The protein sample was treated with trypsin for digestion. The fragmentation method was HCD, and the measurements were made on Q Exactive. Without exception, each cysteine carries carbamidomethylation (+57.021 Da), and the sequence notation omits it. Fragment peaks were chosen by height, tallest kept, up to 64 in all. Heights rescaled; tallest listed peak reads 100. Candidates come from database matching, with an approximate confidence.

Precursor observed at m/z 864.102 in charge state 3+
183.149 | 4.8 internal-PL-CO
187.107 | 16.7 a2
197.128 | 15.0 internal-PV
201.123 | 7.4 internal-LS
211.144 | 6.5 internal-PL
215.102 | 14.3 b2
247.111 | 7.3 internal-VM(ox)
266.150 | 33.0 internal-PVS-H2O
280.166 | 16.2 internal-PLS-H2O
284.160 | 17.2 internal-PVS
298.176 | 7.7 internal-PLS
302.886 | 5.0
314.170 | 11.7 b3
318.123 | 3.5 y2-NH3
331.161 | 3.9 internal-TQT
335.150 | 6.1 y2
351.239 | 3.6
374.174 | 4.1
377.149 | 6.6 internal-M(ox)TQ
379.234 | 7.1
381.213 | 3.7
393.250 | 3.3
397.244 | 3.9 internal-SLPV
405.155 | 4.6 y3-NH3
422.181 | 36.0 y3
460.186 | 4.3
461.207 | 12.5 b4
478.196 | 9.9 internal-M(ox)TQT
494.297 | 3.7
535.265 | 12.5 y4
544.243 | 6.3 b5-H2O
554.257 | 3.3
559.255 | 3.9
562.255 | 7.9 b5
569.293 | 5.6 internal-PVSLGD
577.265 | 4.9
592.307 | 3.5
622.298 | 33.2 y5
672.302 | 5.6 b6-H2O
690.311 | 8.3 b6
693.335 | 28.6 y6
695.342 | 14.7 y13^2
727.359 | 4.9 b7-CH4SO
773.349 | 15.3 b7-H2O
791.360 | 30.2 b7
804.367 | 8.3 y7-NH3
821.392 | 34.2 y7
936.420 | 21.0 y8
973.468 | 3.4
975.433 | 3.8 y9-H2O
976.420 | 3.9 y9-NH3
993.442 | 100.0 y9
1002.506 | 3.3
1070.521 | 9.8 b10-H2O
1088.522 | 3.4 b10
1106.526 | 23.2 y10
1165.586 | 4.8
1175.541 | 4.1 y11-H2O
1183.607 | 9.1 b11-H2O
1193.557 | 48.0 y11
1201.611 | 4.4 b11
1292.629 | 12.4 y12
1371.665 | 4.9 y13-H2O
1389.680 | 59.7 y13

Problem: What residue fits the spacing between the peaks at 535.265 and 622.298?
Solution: A difference of 87.033 is observed; it matches serine (S), residue mass 87.032.

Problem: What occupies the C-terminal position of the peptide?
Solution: Arginine, R.

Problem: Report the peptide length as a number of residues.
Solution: The peptide has 24 residues.

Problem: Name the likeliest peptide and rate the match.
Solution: DVVM(ox)TQTPLSLPVSLGDQASISCR
Confidence in the match: very strong

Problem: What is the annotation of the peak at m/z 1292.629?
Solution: m/z 1292.629: y12, the last 12 residues (VSLGDQASISCR), charge 1+.

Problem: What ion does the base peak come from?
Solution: That peak, m/z 993.442, is y9: the last 9 residues (GDQASISCR), charge 1+.

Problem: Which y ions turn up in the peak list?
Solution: y2, y3, y4, y5, y6, y7, y8, y9, y10, y11, y12 and y13.